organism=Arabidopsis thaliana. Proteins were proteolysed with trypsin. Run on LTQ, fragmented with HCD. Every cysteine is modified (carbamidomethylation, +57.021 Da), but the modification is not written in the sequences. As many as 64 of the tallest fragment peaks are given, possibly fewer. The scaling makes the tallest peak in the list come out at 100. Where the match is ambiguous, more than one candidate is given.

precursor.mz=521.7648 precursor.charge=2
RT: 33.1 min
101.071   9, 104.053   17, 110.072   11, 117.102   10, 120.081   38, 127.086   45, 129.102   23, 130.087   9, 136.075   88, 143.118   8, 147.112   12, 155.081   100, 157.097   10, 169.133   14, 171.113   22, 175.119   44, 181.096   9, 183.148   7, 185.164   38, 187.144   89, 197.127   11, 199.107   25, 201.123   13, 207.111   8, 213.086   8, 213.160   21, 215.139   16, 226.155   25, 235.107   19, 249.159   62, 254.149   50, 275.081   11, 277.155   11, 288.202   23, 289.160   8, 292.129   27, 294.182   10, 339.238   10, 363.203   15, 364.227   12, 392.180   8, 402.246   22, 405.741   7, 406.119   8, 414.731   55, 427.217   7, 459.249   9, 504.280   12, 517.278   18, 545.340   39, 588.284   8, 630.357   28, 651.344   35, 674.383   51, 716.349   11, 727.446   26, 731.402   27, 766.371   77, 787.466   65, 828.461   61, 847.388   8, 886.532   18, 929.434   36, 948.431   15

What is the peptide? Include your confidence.
* IYDFSEIR [99%]

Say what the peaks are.
120.081 = Imm-F | 136.075 = Imm-Y | 175.119 = y1 | 249.159 = a2 | 277.155 = b2 | 288.202 = y2 | 392.180 = b3 | 504.280 = y4 | 651.344 = y5 | 766.371 = y6 | 929.434 = y7
Looks chimeric with: GPVLESIVAR (2+, m/z 520.81): 155.081 = b2 | 254.149 = b3 | 545.340 = y5 | 674.383 = y6 | 787.466 = y7 | 886.532 = y8